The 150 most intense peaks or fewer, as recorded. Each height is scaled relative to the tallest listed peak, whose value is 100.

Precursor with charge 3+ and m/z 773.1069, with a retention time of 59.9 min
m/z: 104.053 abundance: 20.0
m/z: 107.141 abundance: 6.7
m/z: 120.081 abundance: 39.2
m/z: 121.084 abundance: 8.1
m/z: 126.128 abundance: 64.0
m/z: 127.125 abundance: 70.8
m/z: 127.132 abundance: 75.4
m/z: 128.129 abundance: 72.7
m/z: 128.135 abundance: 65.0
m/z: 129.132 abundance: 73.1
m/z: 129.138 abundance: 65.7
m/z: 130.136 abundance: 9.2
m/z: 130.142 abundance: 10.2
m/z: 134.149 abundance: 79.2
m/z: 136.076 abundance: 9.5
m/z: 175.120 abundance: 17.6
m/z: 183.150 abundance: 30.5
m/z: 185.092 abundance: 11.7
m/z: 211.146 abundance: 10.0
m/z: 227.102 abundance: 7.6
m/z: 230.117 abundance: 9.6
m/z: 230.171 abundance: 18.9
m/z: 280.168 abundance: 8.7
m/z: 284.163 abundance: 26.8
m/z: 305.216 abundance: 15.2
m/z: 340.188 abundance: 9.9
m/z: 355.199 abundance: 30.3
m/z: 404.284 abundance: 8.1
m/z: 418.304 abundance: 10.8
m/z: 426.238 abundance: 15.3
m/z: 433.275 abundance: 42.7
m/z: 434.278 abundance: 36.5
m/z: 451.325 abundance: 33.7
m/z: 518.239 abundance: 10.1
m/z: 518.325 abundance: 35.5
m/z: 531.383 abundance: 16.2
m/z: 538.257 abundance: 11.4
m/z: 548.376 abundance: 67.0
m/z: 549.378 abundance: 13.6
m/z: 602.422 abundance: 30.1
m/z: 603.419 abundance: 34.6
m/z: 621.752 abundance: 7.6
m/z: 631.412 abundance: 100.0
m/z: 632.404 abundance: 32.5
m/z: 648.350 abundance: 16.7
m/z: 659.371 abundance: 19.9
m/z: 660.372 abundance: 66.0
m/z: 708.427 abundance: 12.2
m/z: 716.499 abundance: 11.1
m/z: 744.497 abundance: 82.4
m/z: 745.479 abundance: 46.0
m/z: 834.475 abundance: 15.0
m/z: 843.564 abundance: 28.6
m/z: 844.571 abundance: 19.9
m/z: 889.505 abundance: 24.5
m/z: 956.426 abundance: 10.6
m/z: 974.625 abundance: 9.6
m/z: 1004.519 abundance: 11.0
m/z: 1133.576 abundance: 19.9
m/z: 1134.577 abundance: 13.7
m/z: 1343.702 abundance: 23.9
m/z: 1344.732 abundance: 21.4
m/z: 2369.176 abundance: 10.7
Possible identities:
1. (tmtpro)-VGGILVMPIEDQLTQIMR (confidence 99%)
Chemical formula: C96[13C]7H178N24[15N]2O29S2 | Calculated mass: 2316.2870 Da | Error: +5.1 ppm | Share of listed intensity explained: 59% | Bond coverage: 11 of 17 | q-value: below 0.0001 | Species: Mus musculus | Precursor neutral mass: 2316.299 Da
Ions assigned: 104.053 -> Imm-M, 126.128 -> reporter, 127.125 -> reporter, 127.132 -> reporter, 128.129 -> reporter, 128.135 -> reporter, 129.132 -> reporter, 129.138 -> reporter, 130.136 -> reporter, 130.142 -> reporter, 134.149 -> reporter, 175.120 -> y1, 305.216 -> whole tag, 340.188 -> internal PIE, 404.284 -> b1, 518.325 -> b3, 603.419 -> a4, 631.412 -> b4, 648.350 -> y5, 716.499 -> a5, 744.497 -> b5, 843.564 -> b6, 844.571 -> b6 iso1, 889.505 -> y7, 974.625 -> b7, 1004.519 -> y8, 1133.576 -> y9, 1134.577 -> y9 iso1, 1343.702 -> y11

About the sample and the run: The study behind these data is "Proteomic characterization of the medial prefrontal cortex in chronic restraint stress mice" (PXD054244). The sample was taken from Mus musculus. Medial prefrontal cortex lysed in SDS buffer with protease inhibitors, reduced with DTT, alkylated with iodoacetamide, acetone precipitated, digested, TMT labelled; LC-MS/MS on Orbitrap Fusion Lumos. Sample details: material: medial prefrontal cortex. The protein sample was treated with trypsin for digestion. The measurements were made on Orbitrap Fusion Lumos.